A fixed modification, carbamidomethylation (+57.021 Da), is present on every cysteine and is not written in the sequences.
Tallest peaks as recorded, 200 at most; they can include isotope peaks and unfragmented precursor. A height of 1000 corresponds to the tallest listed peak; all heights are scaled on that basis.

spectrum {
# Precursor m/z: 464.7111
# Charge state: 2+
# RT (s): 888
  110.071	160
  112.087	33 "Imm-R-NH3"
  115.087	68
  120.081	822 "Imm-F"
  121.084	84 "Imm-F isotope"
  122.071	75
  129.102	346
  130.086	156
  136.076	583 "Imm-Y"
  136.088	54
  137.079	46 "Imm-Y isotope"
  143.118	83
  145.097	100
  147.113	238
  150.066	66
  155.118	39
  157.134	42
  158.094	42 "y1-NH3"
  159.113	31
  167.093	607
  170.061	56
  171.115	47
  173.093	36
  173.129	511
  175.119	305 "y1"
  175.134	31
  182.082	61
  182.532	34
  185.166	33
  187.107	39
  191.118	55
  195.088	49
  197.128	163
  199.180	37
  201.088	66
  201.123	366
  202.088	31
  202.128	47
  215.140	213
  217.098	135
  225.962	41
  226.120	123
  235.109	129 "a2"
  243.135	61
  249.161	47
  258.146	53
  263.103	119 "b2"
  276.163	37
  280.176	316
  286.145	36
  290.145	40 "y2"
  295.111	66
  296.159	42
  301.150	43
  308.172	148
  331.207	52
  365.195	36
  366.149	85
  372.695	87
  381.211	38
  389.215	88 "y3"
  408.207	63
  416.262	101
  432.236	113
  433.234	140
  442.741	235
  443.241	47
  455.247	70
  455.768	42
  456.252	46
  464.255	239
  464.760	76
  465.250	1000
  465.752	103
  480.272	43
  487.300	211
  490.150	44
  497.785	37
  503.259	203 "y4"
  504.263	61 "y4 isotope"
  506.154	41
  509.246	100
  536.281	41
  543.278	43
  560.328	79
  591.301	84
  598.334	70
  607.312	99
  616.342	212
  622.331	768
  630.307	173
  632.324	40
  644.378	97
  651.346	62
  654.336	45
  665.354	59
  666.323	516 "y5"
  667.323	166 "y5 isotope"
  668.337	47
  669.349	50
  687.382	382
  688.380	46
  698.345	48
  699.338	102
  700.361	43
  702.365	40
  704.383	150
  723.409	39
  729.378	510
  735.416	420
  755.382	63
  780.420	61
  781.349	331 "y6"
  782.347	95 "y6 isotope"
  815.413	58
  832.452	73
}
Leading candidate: FDYNVDR (0.99)
Mods: none
Calculated monoisotopic mass: 927.4086 Da
Precursor error: -1.1 ppm
Bond coverage: 6 of 6
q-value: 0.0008
Order not shown by the fragments: none

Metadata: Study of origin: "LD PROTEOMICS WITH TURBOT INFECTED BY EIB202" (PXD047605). The sample under study is from Scophthalmus maximus. The sample: material: liver lipid droplets; time: 48 hours post-injection; treatment: PBS injection (control). Proteins were proteolysed with trypsin. Precursors were fragmented using HCD; instrument: Q Exactive HF.